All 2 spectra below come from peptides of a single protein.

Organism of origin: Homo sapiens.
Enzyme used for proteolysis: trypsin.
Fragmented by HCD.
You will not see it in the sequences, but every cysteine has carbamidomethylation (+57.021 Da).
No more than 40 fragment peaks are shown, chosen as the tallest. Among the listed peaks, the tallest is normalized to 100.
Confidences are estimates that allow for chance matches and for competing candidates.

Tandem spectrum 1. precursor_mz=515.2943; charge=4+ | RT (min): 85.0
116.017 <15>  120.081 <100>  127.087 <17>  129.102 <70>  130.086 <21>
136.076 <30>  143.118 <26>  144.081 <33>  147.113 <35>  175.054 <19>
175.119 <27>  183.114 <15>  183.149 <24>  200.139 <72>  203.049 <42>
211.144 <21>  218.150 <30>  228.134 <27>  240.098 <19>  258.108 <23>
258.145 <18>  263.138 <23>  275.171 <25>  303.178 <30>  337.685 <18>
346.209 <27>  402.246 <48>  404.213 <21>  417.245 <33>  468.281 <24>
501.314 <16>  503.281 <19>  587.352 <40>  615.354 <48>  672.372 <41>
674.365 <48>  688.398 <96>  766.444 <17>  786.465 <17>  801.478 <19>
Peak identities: 120.081 (imm F), 129.102 (y1-H2O), 130.086 (y1-NH3), 147.113 (y1), 183.149 (int PL-CO), 200.139 (y2-H2O), 211.144 (int PL), 218.150 (y2), 228.134 (int NL), 258.145 (b2), 275.171 (y3), 346.209 (y4), 417.245 (y5), 468.281 (b4), 587.352 (y7), 615.354 (b5), 672.372 (b6), 688.398 (y8), 801.478 (y9)
Leading candidate: KEPLFGISTGNLITGLAAGAK
How sure: confident, 99%

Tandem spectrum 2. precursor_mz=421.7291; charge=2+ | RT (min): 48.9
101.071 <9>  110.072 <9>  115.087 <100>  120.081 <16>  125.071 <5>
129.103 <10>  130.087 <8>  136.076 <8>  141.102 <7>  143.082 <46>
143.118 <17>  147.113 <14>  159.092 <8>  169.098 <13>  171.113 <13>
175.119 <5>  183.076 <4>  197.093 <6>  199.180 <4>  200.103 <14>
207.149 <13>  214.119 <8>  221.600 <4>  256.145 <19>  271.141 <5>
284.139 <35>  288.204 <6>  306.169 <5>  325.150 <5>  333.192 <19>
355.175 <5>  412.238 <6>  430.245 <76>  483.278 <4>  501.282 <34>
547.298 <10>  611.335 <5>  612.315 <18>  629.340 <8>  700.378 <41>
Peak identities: 101.071 (imm Q), 115.087 (a1), 129.103 (y1-H2O), 130.087 (y1-NH3), 141.102 (int AP-CO), 143.082 (b1), 147.113 (y1), 159.092 (imm W), 169.098 (int AP), 200.103 (int AQ), 214.119 (b2), 256.145 (int PW-CO), 271.141 (int AQA), 284.139 (int PW), 325.150 (b3-NH3), 333.192 (y2), 355.175 (int APW), 412.238 (y3-H2O), 430.245 (y3), 501.282 (y4), 612.315 (y5-NH3), 629.340 (y5), 700.378 (y6)
Leading candidate: [Carbamyl]-VAQAPWK
How sure: confident, 99%

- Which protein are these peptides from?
  Carbamoyl-phosphate synthase [ammonia], mitochondrial (CPS1, P31327).

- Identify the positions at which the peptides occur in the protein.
  KEPLFGISTGNLITGLAAGAK (287-307), VAQAPWK (1101-1107).

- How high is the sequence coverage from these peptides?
  2% of the sequence (28 out of 1500 residues).